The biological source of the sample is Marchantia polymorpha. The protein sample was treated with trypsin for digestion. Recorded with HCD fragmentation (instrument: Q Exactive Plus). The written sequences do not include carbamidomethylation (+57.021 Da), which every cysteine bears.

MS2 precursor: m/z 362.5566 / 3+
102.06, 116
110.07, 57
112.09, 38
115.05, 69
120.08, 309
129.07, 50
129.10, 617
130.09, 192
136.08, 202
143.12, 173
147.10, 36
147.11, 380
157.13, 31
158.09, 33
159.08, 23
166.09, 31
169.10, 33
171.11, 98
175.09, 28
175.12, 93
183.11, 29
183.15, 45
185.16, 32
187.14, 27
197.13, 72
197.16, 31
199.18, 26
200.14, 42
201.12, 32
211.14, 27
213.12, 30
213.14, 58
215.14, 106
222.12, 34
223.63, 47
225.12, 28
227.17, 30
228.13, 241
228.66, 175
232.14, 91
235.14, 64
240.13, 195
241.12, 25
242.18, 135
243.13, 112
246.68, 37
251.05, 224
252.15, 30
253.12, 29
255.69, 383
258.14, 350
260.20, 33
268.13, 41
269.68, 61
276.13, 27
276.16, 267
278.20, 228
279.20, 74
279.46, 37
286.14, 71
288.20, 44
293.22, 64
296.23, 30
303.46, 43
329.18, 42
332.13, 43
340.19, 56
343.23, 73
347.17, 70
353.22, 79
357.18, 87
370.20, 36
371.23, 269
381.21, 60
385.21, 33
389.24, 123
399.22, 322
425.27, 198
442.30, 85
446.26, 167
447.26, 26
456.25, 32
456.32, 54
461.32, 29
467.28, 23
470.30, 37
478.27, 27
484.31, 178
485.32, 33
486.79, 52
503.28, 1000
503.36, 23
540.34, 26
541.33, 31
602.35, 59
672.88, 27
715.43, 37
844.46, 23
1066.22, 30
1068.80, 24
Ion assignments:
* 147.11 = y1 +K
* 276.16 = y2 +E
* 389.24 = y3 +L
* 446.26 = y4 +G
* 223.63 = y4²⁺
* 503.28 = y5 +G
* 252.15 = y5²⁺
* 602.35 = y6 +V
* 715.43 = y7 +L
* 486.79 = y9²⁺ +KE
* 242.18 = b2 +LK
* 371.23 = b3 +E
* 484.31 = b4 +L
* 129.10 = y1-H2O
* 130.09 = y1-NH3
* 258.14 = y2-H2O
* 478.27 = y9-NH3²⁺
* 353.22 = b3-H2O
* 467.28 = b4-NH3
* 343.23 = a3
* 456.32 = a4
* 228.13 = internal-GGL
* 357.18 = internal-GGLE
* 399.22 = internal-ELVG
* 470.30 = internal-KELV
* 102.06 = imm E
Rank 1: LKELVGGLEK
Confidence: 99%
Modified residues: none
Precursor mass error: -1.1 ppm
Bond coverage: 9 of 9
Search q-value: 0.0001
Neutral mass: 1084.648 Da